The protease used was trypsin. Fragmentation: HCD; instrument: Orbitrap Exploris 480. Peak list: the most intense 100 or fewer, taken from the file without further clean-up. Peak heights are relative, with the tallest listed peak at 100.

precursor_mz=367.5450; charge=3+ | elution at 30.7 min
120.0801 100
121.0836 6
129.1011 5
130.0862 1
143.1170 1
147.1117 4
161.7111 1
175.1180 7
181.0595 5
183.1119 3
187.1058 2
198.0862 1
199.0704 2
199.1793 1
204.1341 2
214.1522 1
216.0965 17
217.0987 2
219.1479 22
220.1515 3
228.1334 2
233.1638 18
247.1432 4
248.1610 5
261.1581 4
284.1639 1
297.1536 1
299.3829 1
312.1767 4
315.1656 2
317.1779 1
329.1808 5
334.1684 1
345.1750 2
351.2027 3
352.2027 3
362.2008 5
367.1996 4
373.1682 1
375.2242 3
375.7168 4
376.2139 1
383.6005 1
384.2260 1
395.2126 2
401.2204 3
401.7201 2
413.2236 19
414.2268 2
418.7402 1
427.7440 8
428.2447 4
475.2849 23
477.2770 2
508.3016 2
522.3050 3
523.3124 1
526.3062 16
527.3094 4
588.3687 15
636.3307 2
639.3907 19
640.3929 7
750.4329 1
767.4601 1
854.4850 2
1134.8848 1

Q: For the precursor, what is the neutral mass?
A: (m/z − 1.00728) × 3 = 1099.613 Da.

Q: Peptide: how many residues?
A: Number of residues: 9.

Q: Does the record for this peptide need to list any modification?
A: No, there is none to report.

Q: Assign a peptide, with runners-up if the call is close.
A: {"FVSQLLTHR": "99%"}

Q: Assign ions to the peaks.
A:
mz,ion
120.0801,F immonium
121.0836,F immonium+i
175.1180,y_1
187.1058,internal VS
198.0862,internal SQ-H2O
216.0965,internal SQ
217.0987,internal SQ+i
219.1479,a_2
220.1515,a_2+i
247.1432,b_2
297.1536,internal VSQ-H2O
312.1767,y_2
315.1656,internal VSQ
329.1808,internal SQL
375.2242,y_6-H2O²⁺
375.7168,y_6-NH3²⁺
384.2260,y_6²⁺
395.2126,y_3-H2O
413.2236,y_3
414.2268,y_3+i
418.7402,y_7-H2O²⁺
427.7440,y_7²⁺
428.2447,y_7²⁺+i
477.2770,y_8²⁺
508.3016,y_4-H2O
526.3062,y_4
527.3094,y_4+i
639.3907,y_5
640.3929,y_5+i
854.4850,y_7

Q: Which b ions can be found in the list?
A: b2.

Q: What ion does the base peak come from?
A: m/z 120.0801 represents F immonium, namely the immonium ion of phenylalanine.

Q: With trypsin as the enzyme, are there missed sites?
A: Missed sites: 0.